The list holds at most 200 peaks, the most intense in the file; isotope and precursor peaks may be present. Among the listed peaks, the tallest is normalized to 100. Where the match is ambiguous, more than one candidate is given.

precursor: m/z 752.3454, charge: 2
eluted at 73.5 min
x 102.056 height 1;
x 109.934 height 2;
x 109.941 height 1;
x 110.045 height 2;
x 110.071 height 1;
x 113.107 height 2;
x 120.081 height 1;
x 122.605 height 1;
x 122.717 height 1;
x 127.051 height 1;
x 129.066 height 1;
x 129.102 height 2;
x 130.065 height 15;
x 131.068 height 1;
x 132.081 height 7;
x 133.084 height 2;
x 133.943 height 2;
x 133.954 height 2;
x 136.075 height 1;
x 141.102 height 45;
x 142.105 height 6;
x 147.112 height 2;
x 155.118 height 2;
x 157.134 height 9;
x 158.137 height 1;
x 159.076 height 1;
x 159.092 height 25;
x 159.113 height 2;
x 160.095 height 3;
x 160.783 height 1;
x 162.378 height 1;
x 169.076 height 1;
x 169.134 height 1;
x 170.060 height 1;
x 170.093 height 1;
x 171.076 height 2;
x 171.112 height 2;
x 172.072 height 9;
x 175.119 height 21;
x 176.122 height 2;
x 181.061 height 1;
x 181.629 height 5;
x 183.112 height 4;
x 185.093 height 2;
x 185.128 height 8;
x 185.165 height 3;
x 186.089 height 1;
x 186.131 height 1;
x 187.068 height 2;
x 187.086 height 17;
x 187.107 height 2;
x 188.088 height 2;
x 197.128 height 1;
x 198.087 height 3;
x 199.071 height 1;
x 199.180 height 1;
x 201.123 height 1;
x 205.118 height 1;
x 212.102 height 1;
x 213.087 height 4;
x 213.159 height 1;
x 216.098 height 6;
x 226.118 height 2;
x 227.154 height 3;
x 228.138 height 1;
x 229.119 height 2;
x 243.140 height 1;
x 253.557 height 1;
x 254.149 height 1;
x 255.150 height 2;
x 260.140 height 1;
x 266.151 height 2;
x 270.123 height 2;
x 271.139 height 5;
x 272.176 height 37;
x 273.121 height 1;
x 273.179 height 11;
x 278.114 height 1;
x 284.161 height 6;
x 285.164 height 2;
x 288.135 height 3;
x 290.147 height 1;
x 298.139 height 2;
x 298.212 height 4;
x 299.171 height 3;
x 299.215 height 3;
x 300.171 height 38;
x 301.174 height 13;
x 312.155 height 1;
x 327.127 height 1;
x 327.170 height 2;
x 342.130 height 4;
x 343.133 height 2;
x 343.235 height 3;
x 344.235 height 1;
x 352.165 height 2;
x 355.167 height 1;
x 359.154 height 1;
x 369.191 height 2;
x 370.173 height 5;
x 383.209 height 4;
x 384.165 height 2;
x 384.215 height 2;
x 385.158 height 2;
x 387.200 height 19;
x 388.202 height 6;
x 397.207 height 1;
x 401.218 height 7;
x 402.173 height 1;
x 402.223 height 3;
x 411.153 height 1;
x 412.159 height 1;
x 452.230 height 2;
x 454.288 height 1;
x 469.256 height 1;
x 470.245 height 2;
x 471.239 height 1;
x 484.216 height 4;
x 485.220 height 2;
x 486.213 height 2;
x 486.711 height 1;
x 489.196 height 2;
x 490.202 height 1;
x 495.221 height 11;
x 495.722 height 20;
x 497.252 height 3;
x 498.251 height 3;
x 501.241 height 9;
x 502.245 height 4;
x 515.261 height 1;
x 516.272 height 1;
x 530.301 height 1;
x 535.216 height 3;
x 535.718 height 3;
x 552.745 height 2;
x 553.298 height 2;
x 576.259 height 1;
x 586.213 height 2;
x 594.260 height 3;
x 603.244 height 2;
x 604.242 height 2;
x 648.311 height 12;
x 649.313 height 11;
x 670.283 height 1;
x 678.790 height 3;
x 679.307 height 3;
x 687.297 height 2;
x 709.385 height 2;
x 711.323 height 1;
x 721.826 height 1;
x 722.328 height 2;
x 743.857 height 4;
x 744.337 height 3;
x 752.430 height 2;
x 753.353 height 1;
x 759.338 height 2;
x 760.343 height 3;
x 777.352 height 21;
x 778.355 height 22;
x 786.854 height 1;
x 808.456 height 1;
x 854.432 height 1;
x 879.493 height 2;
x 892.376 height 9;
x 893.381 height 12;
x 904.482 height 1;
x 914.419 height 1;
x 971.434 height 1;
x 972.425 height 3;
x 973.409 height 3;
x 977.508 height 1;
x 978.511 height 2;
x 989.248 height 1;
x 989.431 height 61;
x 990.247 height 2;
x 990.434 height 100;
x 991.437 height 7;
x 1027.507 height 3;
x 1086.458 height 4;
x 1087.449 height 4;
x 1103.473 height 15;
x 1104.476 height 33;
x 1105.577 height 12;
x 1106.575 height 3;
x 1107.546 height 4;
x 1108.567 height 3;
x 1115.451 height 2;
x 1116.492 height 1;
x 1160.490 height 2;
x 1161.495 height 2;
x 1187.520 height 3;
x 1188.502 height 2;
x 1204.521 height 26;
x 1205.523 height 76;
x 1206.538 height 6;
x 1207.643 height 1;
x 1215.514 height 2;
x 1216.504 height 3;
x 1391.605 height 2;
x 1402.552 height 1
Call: LWTNPDEFNPDR
Estimated probability: 0.99
Molecular formula: C67H94N18O22
Theoretical neutral mass: 1502.6790 Da
Mass error: -1.8 ppm
Share of listed intensity explained: 38%
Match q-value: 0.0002
Precursor neutral mass: 1502.676 Da
Assignments: 102.056 = imm. E, 120.081 = imm. F, 159.092 = imm. W, 160.095 = imm. W isotope, 175.119 = y1, 176.122 = y1 isotope, 272.176 = a2, 273.121 = y2-NH3, 273.179 = a2 isotope, 290.147 = y2, 300.171 = b2, 301.174 = b2 isotope, 327.127 = int(NPD), 342.130 = int(PDE), 343.133 = int(PDE) isotope, 369.191 = y3-H2O, 370.173 = y3-NH3, 383.209 = b3-H2O, 384.215 = b3-H2O isotope, 387.200 = y3, 388.202 = y3 isotope, 401.218 = b3, 402.223 = b3 isotope, 484.216 = y4-NH3, 485.220 = y4-NH3 isotope, 486.213 = y8-H2O++, 486.711 = y8-H2O++ isotope, 489.196 = int(PDEF), 495.221 = y8++, 497.252 = b4-H2O, 501.241 = y4, 502.245 = y4 isotope, 515.261 = b4, 603.244 = int(PDEFN), 604.242 = int(PDEFN) isotope, 648.311 = y5, 649.313 = y5 isotope, 687.297 = y11-NH3++, 759.338 = y6-H2O, 777.352 = y6, 892.376 = y7, 989.431 = y8, 1086.458 = y9-NH3, 1103.473 = y9, 1204.521 = y10
Another precursor seems to contribute: GNVEPEAVFQTVSK, charge 2, m/z 752.89; its peaks: 147.112 = y1, 172.072 = b2, 271.139 = b3, 709.385 = y6, 808.456 = y7, 879.493 = y8

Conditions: Sample: Arabidopsis thaliana. Conditions of this sample: genotype: DCS3 overexpression (HA tag); treatment: immunoprecipitation bait DCS3 (HA tag). The enzyme used for digestion was trypsin. Tandem mass spectra were obtained on Orbitrap Fusion by means of HCD fragmentation.